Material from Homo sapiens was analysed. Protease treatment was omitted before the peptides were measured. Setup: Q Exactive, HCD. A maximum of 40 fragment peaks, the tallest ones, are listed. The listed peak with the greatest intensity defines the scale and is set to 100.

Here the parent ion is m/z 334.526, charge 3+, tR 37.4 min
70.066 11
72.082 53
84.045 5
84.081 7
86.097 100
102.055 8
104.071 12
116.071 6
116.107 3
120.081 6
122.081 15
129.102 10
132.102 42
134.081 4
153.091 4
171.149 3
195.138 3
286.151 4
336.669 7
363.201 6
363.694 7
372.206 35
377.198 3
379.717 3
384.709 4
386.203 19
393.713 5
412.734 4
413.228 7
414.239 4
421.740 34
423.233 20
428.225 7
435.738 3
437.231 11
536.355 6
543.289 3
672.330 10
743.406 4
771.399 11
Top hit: REKEEVVL (confidence 0.99)
Modifications: none; Theoretical neutral mass: 1000.5553 Da; Matched intensity: 59%; Backbone bonds with an ion: 6 of 7; Protein: Pericentrin (PCNT, O95613); Protein positions: 312-319; Organism: Homo sapiens; Observed mass: 1000.556 Da
Fragment annotation: 132.102 [y1]; 423.233 [y7++]; 286.151 [b2]; 543.289 [b4]; 672.330 [b5]; 336.669 [b5++]; 771.399 [b6]; 386.203 [b6++]; 435.738 [b7++]; 377.198 [b6-H2O++]; 743.406 [a6]; 72.082 [immonium V]; 84.045 [immonium E-H2O]; 84.081 [immonium K-NH3]; 86.097 [immonium L/I]; 102.055 [immonium E]